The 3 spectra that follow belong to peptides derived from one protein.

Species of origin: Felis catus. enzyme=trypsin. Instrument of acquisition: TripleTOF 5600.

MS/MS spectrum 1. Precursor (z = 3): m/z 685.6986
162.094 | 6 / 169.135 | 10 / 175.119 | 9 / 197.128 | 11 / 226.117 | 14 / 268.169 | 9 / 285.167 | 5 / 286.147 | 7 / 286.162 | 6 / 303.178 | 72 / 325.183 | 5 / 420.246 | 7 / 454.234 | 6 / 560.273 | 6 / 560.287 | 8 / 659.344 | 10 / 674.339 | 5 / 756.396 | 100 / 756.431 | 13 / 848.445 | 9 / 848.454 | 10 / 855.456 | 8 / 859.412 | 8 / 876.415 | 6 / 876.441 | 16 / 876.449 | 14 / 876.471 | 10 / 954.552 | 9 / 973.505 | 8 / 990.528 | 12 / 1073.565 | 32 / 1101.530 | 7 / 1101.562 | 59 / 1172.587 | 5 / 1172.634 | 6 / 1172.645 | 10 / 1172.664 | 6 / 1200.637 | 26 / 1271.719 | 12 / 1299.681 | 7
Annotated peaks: int VP-CO at 169.135 | y1 at 175.119 | int VP at 197.128 | int QP at 226.117 | y2-H2O at 285.167 | y2-NH3 at 286.147 | y2 at 303.178 | b1 at 420.246 | y5 at 560.273 | y6 at 659.344 | b3-NH3 at 674.339 | y7 at 756.396 | a5 at 848.454 | y8 at 855.456 | b5-NH3 at 859.412 | b5 at 876.449 | y9 at 954.552 | b6 at 973.505 | a7 at 1073.565 | b7 at 1101.562 | a8 at 1172.634 | b8 at 1200.637 | b9 at 1299.681
Likeliest peptide: [iTRAQ8plex]-DRDGQPQVVPVAADQR [firm]

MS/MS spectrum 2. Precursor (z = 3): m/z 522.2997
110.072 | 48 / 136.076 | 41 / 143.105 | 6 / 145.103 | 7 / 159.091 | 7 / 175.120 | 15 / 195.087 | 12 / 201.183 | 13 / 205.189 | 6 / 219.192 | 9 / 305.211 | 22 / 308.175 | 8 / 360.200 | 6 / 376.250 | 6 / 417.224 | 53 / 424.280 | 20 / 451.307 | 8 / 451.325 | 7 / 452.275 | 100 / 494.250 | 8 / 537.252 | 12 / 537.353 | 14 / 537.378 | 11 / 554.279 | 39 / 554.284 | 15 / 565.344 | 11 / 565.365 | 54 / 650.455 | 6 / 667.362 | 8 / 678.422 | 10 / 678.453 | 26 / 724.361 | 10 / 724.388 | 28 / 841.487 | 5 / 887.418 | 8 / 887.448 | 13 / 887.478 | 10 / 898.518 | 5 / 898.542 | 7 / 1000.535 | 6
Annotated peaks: imm(H) at 110.072 | imm(Y) at 136.076 | y1 at 175.120 | int HG at 195.087 | tag ion at 305.211 | int GIH at 308.175 | y3 at 360.200 | y4 at 417.224 | a1 at 424.280 | b1 at 452.275 | y5-NH3 at 537.252 | a2 at 537.378 | y5 at 554.279 | b2 at 565.365 | a3 at 650.455 | y6 at 667.362 | b3 at 678.453 | y7 at 724.388 | y8 at 887.448 | b5 at 898.542 | y9 at 1000.535
Likeliest peptide: [iTRAQ8plex]-FLLYGIHGGQR [firm]

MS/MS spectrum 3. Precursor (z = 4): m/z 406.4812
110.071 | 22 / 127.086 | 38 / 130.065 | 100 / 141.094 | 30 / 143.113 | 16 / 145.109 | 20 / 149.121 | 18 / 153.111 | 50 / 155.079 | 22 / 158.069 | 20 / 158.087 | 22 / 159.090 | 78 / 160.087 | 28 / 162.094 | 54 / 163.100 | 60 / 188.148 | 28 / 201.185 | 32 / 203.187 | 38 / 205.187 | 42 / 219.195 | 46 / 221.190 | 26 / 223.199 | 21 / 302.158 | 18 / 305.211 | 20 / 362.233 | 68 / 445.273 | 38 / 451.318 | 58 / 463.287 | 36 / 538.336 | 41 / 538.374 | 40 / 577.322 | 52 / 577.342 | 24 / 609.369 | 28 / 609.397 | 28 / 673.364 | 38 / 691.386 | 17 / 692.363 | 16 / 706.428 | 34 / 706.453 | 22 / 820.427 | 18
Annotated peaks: imm(W) at 159.090 | tag ion at 305.211 | b1 at 362.233 | b2-H2O at 445.273 | y1 at 451.318 | b2 at 463.287 | b3 at 577.322 | y3 at 609.397 | y4 at 706.428 | b5 at 820.427
Likeliest peptide: [iTRAQ8plex]-GTNWGPPASK[iTRAQ8plex] [firm]

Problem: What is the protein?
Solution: Tenascin XB (TNXB, A0ABI7YZP1).